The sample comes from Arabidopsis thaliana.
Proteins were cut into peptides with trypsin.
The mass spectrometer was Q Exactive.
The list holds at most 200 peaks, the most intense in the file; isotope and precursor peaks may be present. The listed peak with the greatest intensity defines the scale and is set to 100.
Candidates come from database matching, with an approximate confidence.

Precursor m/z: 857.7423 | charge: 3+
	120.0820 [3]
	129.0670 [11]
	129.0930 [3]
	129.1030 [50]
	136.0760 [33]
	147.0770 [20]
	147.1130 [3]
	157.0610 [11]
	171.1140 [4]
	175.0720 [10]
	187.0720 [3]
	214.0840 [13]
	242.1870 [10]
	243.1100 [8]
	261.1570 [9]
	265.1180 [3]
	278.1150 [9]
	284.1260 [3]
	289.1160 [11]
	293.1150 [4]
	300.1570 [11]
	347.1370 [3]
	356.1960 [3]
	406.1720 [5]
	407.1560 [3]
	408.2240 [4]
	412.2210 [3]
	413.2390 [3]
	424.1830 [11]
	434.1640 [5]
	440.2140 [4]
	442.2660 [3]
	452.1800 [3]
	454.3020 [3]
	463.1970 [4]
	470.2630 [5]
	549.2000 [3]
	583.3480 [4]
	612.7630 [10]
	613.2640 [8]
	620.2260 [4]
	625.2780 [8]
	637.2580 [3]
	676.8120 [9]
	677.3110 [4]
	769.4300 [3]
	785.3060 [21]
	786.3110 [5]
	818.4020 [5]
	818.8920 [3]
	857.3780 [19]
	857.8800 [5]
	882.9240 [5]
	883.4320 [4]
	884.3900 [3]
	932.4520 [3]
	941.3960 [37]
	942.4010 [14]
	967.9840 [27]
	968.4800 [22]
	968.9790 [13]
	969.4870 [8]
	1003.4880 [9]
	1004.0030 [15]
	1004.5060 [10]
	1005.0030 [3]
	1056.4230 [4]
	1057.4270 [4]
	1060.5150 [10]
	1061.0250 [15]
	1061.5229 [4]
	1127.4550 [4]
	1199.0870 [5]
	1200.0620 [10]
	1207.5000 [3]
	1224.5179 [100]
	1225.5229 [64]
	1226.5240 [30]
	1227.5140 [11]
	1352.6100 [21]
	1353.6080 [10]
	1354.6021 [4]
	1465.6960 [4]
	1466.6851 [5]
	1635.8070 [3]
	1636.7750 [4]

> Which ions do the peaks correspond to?
120.0820 imm F, 129.0670 internal AG, 129.1030 y1-H2O, 136.0760 imm Y, 147.0770 a2, 147.1130 y1, 157.0610 b2-H2O, 171.1140 internal GL, 175.0720 b2, 187.0720 internal EG, 214.0840 b3-H2O, 242.1870 internal LK, 243.1100 internal NAG, 261.1570 y2, 278.1150 internal YN, 284.1260 internal PAD, 289.1160 b4, 300.1570 internal GLE, 356.1960 internal NAGL, 406.1720 internal GYNA, 408.2240 y3, 412.2210 internal KPAD, 413.2390 internal LEGL, 424.1830 a5, 434.1640 b5-H2O, 440.2140 internal PADGV, 452.1800 b5, 549.2000 b6-NH3, 612.7630 y11(2+), 613.2640 y11(2+)+i, 620.2260 b7-NH3, 625.2780 y5, 637.2580 b7, 676.8120 y12(2+), 677.3110 y12(2+)+i, 785.3060 y6, 786.3110 y6+i, 818.4020 y15(2+), 882.9240 y16(2+), 883.4320 y16(2+)+i, 884.3900 y7, 941.3960 y8, 942.4010 y8+i, 967.9840 y18(2+), 968.4800 y18(2+)+i, 968.9790 y18(2+)+2i, 969.4870 y18(2+)+3i, 1003.4880 y19(2+), 1056.4230 y9, 1057.4270 y9+i, 1060.5150 y20(2+), 1061.0250 y20(2+)+i, 1061.5229 y20(2+)+2i, 1127.4550 y10, 1199.0870 y23(2+), 1207.5000 y11-NH3, 1224.5179 y11, 1225.5229 y11+i, 1226.5240 y11+2i, 1352.6100 y12, 1353.6080 y12+i, 1354.6021 y12+2i, 1465.6960 y13, 1635.8070 y15

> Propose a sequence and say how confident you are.
SSGGYNAGLEGLLKPADGVC(cam)GC(cam)FNK
Est. probability: 99%
Next best: none

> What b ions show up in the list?
b2, b4, b5 and b7.

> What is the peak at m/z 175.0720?
The annotation at m/z 175.0720 is b2, which stands for the first 2 residues (SS), charge 1+.